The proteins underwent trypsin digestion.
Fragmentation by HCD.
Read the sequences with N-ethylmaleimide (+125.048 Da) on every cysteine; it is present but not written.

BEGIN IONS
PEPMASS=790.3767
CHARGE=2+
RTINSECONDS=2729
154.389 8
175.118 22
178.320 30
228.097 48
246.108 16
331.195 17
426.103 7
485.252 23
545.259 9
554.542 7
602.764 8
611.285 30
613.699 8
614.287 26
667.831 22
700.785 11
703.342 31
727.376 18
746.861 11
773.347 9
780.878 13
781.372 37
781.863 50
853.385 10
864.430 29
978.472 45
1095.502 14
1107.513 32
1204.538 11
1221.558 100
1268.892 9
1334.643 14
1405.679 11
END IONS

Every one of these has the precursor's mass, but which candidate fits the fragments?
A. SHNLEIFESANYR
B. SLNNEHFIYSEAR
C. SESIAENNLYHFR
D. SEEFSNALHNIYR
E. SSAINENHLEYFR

Choice E, SSAINENHLEYFR.

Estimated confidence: high
Ion assignments:
175.12	y1
485.25	y3
614.29	y4
727.38	y5
864.43	y6
978.47	y7
1107.51	y8
1221.56	y9
611.29	y9^2
1334.64	y10
667.83	y10^2
1405.68	y11
703.34	y11^2
746.86	y12^2
246.11	b3
853.39	b8
1095.50	b10
545.26	y8-H2O^2
1204.54	y9-NH3
602.76	y9-NH3^2
228.10	b3-H2O
781.37	prec-H2O^2
781.86	prec-NH3^2